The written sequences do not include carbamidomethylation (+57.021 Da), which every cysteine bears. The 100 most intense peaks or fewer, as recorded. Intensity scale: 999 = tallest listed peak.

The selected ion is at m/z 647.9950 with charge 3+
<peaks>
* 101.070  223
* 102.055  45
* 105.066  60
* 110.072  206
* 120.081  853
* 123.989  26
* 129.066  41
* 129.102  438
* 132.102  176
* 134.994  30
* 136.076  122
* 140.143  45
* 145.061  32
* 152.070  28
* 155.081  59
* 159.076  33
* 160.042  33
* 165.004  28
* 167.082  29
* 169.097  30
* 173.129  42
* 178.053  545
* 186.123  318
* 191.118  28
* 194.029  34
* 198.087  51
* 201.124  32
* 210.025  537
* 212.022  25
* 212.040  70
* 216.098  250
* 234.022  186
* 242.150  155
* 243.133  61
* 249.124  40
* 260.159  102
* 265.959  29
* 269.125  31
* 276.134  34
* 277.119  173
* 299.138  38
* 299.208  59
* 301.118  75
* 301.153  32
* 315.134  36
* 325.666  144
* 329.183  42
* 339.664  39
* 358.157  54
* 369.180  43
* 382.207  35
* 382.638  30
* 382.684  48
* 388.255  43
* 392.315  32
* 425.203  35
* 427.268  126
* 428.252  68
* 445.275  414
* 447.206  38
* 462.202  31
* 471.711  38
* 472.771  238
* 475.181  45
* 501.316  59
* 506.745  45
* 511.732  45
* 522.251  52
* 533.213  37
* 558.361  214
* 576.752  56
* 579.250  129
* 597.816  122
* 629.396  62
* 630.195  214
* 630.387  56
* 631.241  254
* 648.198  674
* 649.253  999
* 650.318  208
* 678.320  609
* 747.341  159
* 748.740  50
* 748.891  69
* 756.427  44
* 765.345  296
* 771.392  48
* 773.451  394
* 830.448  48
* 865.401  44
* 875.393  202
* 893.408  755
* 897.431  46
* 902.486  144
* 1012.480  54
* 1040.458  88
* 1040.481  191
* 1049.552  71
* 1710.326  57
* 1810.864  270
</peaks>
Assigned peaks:
- F immonium, 120.081
- b8, 893.408
- b6, 678.320
- y4, 445.275
- y8, 773.451
- internal GK, 186.123
- b7, 765.345
- b17, 1810.864
- internal SQ, 216.098
- Q immonium, 101.070
- y5, 558.361
- b8-H2O, 875.393
- b9, 1040.481
- y1, 132.102
- internal FE, 277.119
- b7-H2O, 747.341
- y2-H2O, 242.150
- y9, 902.486
- b5, 579.250
- y4-H2O, 427.268
- Y immonium, 136.076
- y2, 260.159
- y10, 1049.552
- y4-NH3, 428.252
- y6, 629.396
- y2-NH3, 243.133
- internal LGK, 299.208
- b10-NH3^2, 576.752
- a9, 1012.480
- internal SQ-H2O, 198.087
- b17-NH3^2, 897.431
- E immonium, 102.055
- b9-H2O^2, 511.732
- y8-NH3, 756.427
- y3, 388.255
- internal GSAL, 329.183
- internal FE-CO, 249.124
- b6^2, 339.664
- b8^2, 447.206
- internal QF, 276.134
- internal SA, 159.076
- b2, 145.061
Possible peptides:
* SGRDYVSQFEGSALGKQL [99%]
Precursor error: +2.0 ppm; Intensity explained: 52%; Backbone bonds with an ion: 13 of 17; Order taken from the database: S1-G2, R3-Y5, G11-S12

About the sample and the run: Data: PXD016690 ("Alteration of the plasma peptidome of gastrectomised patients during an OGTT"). Derived from Homo sapiens. Experimental condition: material: blood plasma; extract: acetonitrile precipitation and HLB solid-phase extraction (peptides). The peptides were not produced by a protease digestion step. Mass spectrometer used: Q Exactive.